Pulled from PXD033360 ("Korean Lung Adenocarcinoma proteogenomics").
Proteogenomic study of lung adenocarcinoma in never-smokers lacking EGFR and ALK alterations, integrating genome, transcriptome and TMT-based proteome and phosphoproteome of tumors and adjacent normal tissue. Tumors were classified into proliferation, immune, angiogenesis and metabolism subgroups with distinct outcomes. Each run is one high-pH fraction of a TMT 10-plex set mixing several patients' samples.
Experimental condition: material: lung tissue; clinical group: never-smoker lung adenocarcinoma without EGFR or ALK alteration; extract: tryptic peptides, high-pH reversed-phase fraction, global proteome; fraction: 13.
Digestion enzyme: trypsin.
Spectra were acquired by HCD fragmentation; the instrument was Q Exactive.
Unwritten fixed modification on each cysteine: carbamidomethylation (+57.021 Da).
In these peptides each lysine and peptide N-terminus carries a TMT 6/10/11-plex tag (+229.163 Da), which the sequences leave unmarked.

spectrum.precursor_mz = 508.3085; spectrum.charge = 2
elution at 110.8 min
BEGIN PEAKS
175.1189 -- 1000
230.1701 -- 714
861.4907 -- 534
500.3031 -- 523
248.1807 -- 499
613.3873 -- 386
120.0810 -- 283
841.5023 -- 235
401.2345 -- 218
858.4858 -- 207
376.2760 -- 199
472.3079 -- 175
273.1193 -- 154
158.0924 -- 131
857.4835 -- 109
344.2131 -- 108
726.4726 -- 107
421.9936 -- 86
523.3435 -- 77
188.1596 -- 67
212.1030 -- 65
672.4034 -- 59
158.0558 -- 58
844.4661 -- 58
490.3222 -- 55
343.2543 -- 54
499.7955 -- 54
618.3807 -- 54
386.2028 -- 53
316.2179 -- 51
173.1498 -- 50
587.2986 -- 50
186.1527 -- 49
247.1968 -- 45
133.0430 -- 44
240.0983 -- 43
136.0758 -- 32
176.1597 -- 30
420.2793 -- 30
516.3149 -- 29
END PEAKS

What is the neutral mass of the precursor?
By the relation M = (m/z − 1.00728) × 2, M is 1014.602 Da.

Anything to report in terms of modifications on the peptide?
No modifications to list.

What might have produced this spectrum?
NGVLLDR
ID confidence: 99%

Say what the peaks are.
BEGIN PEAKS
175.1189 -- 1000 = y1
230.1701 -- 714 = tag ion
861.4907 -- 534 = ?
500.3031 -- 523 = b3
248.1807 -- 499 = ?
613.3873 -- 386 = b4
120.0810 -- 283 = ?
841.5023 -- 235 = b6
401.2345 -- 218 = b2
858.4858 -- 207 = ?
376.2760 -- 199 = ?
472.3079 -- 175 = a3
273.1193 -- 154 = y2-17
158.0924 -- 131 = y1-17
857.4835 -- 109 = ?
344.2131 -- 108 = b1
726.4726 -- 107 = b5
421.9936 -- 86 = ?
523.3435 -- 77 = ?
188.1596 -- 67 = ?
212.1030 -- 65 = ?
672.4034 -- 59 = y6
158.0558 -- 58 = ?
844.4661 -- 58 = ?
490.3222 -- 55 = ?
343.2543 -- 54 = ?
499.7955 -- 54 = prec-17^2+
618.3807 -- 54 = ?
386.2028 -- 53 = y3-17
316.2179 -- 51 = a1
173.1498 -- 50 = ?
587.2986 -- 50 = ?
186.1527 -- 49 = ?
247.1968 -- 45 = ?
133.0430 -- 44 = ?
240.0983 -- 43 = ?
136.0758 -- 32 = ?
176.1597 -- 30 = ?
420.2793 -- 30 = ?
516.3149 -- 29 = y4
END PEAKS

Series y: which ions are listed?
y1, y4 and y6.